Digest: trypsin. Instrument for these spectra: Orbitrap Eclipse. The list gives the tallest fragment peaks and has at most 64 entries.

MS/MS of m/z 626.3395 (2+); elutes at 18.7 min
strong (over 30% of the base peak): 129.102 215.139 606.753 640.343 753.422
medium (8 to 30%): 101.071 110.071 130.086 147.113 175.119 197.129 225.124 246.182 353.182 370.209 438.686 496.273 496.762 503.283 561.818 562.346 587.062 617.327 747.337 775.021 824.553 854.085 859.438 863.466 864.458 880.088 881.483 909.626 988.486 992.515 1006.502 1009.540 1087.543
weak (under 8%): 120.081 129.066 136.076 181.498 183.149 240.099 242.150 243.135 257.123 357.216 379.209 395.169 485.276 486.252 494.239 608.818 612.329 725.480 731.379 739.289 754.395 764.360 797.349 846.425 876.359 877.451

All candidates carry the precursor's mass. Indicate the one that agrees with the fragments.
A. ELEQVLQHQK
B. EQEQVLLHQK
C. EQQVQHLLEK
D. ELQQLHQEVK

ELQQLHQEVK, candidate D. Count of matched b and y ions: 4 for A, 2 for B, 2 for C and 12 for D.

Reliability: very strong
Annotated peaks: 147.113 y1, 246.182 y2, 503.283 y4, 640.343 y5, 753.422 y6, 881.483 y7, 1009.540 y8, 561.818 y9^2+, 243.135 b2, 612.329 b5, 877.451 b7, 1006.502 b8, 129.102 y1-18, 130.086 y1-17, 357.216 y3-18, 485.276 y4-18, 486.252 y4-17, 863.466 y7-18, 864.458 y7-17, 992.515 y8-17, 496.273 y8-18^2+, 496.762 y8-17^2+, 225.124 b2-18, 353.182 b3-18, 731.379 b6-18, 859.438 b7-18, 988.486 b8-18, 1087.543 b9-18, 215.139 a2, 617.327 precursor-18^2+, 242.150 int(LQ), 257.123 int(QQ), 370.209 int(LQQ), 379.209 int(QLH), 395.169 int(HQE), 494.239 int(HQEV), 101.071 imm Q, 110.071 imm H